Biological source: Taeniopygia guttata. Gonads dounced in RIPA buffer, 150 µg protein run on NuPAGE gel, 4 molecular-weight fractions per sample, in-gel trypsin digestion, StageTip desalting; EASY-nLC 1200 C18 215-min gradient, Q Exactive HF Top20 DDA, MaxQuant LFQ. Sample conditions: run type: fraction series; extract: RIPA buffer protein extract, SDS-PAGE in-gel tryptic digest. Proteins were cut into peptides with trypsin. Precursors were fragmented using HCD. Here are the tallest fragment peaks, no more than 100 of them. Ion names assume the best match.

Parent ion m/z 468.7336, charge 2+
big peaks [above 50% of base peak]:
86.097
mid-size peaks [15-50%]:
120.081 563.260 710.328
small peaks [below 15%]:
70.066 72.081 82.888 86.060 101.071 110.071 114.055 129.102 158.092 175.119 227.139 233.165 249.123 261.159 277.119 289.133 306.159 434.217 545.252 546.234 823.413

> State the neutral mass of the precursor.
935.453 Da, calculated as (m/z − 1.00728) × 2.

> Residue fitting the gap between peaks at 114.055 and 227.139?
Between the peaks lies a gap of 113.084, matching leucine or isoleucine (L/I), for which the residue mass is 113.084.

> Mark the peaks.
mz,ion
175.119,y1+ +R
306.159,y2+ +M
434.217,y3+ +Q
563.260,y4+ +E
710.328,y5+ +F
823.413,y6+ +L
114.055,b1+ +[+42.0106]-A
227.139,b2+ +L
158.092,y1-NH3+
289.133,y2-NH3+
545.252,y4-H2O+
546.234,y4-NH3+
86.060,a1+
233.165,int(LF-CO)
249.123,int(FE-CO)
261.159,int(LF)
277.119,int(FE)
86.097,immonium L/I
101.071,immonium Q
120.081,immonium F

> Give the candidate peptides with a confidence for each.
[+42.0106]-ALFEQMR 0.99